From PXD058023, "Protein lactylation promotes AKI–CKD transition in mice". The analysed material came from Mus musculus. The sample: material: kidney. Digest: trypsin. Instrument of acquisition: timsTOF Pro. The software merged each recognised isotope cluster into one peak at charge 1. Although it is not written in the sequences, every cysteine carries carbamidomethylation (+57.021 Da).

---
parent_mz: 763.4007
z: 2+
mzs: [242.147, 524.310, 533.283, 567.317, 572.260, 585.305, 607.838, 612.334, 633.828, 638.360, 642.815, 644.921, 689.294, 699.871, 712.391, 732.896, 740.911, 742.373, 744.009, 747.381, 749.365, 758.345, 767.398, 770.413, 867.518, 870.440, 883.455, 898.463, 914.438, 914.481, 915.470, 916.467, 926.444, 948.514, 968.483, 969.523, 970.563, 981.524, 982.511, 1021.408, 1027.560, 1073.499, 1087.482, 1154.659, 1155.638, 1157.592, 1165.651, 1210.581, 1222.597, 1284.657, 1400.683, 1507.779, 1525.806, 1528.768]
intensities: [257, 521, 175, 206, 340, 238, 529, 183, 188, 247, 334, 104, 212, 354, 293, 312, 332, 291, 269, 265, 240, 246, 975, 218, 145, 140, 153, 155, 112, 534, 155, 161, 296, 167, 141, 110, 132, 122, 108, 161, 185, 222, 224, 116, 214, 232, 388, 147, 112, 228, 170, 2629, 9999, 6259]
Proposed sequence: QLQEIFENYK(hib)K 0.30 or QLQEIFENYKK(hib) 0.10
Localization is not certain.
Precursor neutral mass: 1524.787 Da
Ion assignments, taking the likeliest candidate: 242.147 -> b2, 524.310 -> y3, 612.334 -> b5, 633.828 -> y9-H2O(2+), 638.360 -> y4, 642.815 -> y9(2+), 742.373 -> b6-NH3, 767.398 -> y5, 870.440 -> b7-H2O, 1027.560 -> y7, 1284.657 -> y9, 1525.806 -> prec